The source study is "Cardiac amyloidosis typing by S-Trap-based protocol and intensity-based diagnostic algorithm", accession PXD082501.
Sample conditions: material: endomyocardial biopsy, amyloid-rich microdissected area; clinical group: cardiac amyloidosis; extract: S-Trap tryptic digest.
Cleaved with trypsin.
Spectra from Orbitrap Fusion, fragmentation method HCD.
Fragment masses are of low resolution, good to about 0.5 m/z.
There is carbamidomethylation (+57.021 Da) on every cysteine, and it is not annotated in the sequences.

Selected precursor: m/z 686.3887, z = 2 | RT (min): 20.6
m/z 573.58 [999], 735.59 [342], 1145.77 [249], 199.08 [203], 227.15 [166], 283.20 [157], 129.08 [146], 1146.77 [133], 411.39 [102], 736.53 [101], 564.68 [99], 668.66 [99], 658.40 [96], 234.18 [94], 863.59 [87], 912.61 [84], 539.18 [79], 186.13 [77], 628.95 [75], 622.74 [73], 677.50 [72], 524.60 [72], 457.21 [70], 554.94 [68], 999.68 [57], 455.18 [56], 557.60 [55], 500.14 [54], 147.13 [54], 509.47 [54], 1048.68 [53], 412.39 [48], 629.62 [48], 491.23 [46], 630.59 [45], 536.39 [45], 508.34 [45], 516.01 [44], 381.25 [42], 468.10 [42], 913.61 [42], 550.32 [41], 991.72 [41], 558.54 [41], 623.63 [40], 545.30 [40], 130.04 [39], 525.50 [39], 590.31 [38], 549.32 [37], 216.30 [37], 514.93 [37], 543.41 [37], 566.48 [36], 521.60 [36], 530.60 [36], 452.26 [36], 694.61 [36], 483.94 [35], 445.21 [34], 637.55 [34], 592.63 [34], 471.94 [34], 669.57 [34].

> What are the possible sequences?
PEPGKKPVSAFSK (confidence 0.99)

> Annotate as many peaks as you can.
129.08  y1-H2O
147.13  y1
199.08  a2
227.15  b2
234.18  y2
452.26  y4
491.23  b5-H2O
509.47  b5
564.68  y11-H2O++
573.58  y11++
637.55  b6
677.50  precursor-H2O++
735.59  y7
736.53  y7 iso1
863.59  y8
1048.68  y10
1145.77  y11
1146.77  y11 iso1

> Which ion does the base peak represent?
The ion y11++ accounts for m/z 573.58: the last 11 residues (PGKKPVSAFSK), charge 2+.

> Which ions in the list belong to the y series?
y1, y2, y4, y7, y8, y10 and y11.

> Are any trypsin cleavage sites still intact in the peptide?
1, namely after K5.